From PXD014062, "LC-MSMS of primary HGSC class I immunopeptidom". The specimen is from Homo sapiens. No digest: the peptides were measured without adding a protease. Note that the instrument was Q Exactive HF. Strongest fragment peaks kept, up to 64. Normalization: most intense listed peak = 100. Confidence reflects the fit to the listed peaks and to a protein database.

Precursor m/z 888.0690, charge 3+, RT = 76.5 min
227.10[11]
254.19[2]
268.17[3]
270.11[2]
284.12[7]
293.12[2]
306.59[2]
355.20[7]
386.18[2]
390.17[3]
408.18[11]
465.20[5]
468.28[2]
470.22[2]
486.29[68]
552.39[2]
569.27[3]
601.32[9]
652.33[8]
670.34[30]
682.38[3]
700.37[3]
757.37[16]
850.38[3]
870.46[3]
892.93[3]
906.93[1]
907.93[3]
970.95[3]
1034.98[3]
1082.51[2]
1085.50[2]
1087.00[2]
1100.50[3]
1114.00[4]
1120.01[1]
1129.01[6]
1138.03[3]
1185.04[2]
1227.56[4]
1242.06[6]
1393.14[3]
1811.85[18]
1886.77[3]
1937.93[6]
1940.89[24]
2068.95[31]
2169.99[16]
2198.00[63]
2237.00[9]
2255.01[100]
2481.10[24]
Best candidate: DSDAASQRMEPRAPWIEQEGPEY, 0.90
Modified residues: none; Formula: C113H168N32O41S; Theoretical neutral mass: 2661.1765 Da; Cleavages seen: 6 of 22; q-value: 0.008; Species: Homo sapiens; Stretches of unproven order: D1-I16, P21-E22
Peak annotations:
* 408.18 = y3
* 465.20 = y4
* 1811.85 = b16
* 1940.89 = b17
* 970.95 = b17^2+
* 2068.95 = b18
* 1034.98 = b18^2+
* 2198.00 = b19
* 2255.01 = b20
* 2481.10 = b22
* 293.12 = y2-H2O
* 390.17 = y3-H2O
* 2237.00 = b20-H2O
* 2169.99 = a19
* 227.10 = EP internal
* 284.12 = EGP internal